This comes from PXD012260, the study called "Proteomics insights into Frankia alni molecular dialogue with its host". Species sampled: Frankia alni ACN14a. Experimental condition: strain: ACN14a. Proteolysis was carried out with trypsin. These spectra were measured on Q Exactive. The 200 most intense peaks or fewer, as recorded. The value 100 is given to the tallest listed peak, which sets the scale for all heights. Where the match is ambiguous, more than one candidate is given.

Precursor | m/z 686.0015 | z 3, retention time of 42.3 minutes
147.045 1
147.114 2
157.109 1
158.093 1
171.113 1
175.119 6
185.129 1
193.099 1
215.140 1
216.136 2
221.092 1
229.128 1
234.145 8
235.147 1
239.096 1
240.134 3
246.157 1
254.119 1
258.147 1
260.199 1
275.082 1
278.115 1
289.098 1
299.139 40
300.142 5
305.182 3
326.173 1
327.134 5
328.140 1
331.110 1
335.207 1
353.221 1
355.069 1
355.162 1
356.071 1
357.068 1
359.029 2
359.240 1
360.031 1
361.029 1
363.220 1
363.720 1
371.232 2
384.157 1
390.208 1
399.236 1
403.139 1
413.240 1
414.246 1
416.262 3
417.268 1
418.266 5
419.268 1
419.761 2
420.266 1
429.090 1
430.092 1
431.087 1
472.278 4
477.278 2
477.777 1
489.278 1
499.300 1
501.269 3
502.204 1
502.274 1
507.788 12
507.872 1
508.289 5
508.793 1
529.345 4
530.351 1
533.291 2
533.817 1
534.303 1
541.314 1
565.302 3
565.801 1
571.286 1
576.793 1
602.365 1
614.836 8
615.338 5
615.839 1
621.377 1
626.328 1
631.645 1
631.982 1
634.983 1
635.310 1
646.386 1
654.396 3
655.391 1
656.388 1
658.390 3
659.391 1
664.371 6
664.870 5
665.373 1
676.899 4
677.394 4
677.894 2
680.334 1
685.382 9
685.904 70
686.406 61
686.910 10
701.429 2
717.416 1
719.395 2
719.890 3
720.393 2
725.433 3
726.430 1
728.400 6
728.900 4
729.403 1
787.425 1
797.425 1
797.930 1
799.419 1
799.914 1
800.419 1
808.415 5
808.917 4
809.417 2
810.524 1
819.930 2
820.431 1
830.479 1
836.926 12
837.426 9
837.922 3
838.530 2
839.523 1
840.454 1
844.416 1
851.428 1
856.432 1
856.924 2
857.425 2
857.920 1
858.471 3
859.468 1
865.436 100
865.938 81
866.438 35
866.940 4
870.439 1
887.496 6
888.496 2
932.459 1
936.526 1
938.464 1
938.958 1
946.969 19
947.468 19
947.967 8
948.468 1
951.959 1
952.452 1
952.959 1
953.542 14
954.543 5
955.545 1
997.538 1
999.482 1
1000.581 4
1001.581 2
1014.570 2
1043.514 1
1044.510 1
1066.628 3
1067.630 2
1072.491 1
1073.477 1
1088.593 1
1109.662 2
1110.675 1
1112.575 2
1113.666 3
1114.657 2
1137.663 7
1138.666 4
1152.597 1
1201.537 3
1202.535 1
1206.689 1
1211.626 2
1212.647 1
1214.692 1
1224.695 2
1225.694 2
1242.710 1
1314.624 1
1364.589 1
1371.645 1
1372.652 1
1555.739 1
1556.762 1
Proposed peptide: YYGGC(+57.02)QVVDRAEEIGIAR (confidence 99%)
Modified residues: carbamidomethylation on C5
Elemental formula: C88H138N26O29S
Mass error: -0.8 ppm
Matched intensity: 59%
Cleavages seen: 17 of 17
Protein match: Serine hydroxymethyltransferase (glyA, Q0RDA3)
Position in protein: 69-86
Protein's organism: Frankia alni
Peak labels:
175.119 y1
246.157 y2
359.240 y3
416.262 y4
529.345 y5
658.390 y6
787.425 y7
858.471 y8
1014.570 y9
507.788 y9(2+)
565.302 y10(2+)
614.836 y11(2+)
664.371 y12(2+)
728.400 y13(2+)
808.415 y14(2+)
836.926 y15(2+)
865.436 y16(2+)
946.969 y17(2+)
631.645 y17(3+)
327.134 b2
384.157 b3
157.109 y1-18
158.093 y1-17
229.128 y2-17
399.236 y4-17
840.454 y8-18
997.538 y9-17
1112.575 y10-17
719.395 y13-18(2+)
719.890 y13-17(2+)
856.432 y16-18(2+)
856.924 y16-17(2+)
938.464 y17-17(2+)
299.139 a2
680.334 parent-17(3+)
171.113 int(IG)
185.129 int(IA)
193.099 int(YG-28)
221.092 int(YG)
275.082 int(GGC(+57.02))
278.115 int(YGG)
289.098 int(C(+57.02)Q)
403.139 int(GGC(+57.02)Q)
413.240 int(EIGI)
300.142 a2 13C
328.140 b2 13C
417.268 y4 13C
508.289 y9(2+) 13C
508.793 y9(2+) 13C2
530.351 y5 13C
565.801 y10(2+) 13C
615.338 y11(2+) 13C
615.839 y11(2+) 13C2
631.982 y17(3+) 13C
659.391 y6 13C
664.870 y12(2+) 13C
665.373 y12(2+) 13C2
720.393 y13-17(2+) 13C
728.900 y13(2+) 13C
729.403 y13(2+) 13C2
808.917 y14(2+) 13C
809.417 y14(2+) 13C2
837.426 y15(2+) 13C
837.922 y15(2+) 13C2
857.425 y16-17(2+) 13C
857.920 y16-17(2+) 13C2
859.468 y8 13C
865.938 y16(2+) 13C
866.438 y16(2+) 13C2
866.940 y16(2+) 13C3
938.958 y17-17(2+) 13C
947.468 y17(2+) 13C
947.967 y17(2+) 13C2
948.468 y17(2+) 13C3
Likely also present: REVGVIAIDLASK, 2+, precursor 685.90. Ions: y1 147.114, y2 234.145, y3 305.182, y4 418.266, y5 533.291, b5 541.314, b6 654.396, y7 717.416, b7 725.433, b9 953.542, b10 1066.628, b11 1137.663, b12 1224.695